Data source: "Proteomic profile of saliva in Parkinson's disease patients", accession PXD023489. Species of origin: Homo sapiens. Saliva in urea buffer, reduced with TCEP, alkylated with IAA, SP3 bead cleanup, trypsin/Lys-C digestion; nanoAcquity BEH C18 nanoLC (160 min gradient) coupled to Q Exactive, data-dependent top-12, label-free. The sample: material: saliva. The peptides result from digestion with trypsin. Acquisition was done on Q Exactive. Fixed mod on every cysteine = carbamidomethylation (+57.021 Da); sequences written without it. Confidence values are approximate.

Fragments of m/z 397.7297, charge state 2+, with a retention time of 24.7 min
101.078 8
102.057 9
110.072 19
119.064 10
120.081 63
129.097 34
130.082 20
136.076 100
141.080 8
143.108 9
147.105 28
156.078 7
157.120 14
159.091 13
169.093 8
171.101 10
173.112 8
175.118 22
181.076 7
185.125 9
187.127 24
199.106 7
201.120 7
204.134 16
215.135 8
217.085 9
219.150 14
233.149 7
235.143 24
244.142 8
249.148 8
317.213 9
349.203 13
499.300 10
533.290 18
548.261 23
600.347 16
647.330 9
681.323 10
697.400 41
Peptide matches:
1) PPTNPIR, moderate, 80%
Precursor neutral mass: 793.445 Da
What each peak is: y1 at 175.118 | y6++ at 349.203 | y4 at 499.300 | y5 at 600.347 | y6 at 697.400